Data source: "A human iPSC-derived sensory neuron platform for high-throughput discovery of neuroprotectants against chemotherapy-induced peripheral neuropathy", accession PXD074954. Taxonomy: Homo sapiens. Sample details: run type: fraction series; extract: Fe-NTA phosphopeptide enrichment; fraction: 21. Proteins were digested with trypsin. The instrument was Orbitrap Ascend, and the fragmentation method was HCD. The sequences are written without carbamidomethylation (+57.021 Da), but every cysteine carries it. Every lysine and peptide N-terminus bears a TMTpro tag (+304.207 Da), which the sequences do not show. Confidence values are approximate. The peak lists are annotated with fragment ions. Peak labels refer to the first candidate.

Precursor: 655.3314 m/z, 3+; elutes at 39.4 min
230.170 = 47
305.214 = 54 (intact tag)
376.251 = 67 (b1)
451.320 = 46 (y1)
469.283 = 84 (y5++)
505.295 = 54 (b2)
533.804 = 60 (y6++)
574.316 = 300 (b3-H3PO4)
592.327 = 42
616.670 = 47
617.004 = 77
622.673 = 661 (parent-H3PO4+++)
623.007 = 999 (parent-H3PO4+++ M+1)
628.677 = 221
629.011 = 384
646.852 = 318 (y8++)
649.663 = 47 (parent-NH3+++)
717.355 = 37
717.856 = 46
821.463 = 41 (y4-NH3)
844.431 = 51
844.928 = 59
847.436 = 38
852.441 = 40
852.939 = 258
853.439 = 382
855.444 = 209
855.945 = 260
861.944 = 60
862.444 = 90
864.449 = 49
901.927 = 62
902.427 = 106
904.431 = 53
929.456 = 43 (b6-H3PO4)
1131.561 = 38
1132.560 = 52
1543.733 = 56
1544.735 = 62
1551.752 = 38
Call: AES(+79.97)PEEVACRK 0.99
Calculated monoisotopic mass: 1962.9731 Da | Matched intensity: 49% | Species: Homo sapiens